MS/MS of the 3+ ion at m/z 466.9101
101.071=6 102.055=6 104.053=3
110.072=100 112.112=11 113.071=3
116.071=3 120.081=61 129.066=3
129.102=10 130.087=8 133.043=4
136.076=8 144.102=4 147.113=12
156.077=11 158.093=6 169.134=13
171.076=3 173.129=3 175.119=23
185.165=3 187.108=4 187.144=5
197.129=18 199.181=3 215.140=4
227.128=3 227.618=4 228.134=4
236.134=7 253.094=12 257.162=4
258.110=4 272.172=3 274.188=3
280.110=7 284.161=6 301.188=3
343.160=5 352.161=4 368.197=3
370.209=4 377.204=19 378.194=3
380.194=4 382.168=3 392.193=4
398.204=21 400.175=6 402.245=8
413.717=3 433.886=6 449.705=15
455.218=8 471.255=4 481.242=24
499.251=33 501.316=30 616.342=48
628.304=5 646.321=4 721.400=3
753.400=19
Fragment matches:
  110.07 Imm-H
  120.08 Imm-F
  499.25 b_4
  481.24 b_4-H2O
  175.12 y_1
  377.20 y_6++
  753.40 y_6
  158.09 y_1-NH3
  101.07 a_1
  102.06 Imm-E
  628.30 b_5-H2O
  471.26 a_4
  646.32 b_5
  370.21 b_3
  368.20 y_6-H2O++
ID: QQLEFEAQHIR
P(correct): 70%
Not ruled out: none found
Neutral mass: 1397.708 Da

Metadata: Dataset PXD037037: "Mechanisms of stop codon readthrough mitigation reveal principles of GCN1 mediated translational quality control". Species listed for the study: Caenorhabditis elegans and Homo sapiens. Digestion of the proteins employed trypsin. Fragmentation was carried out by HCD, with Q Exactive HF as the instrument.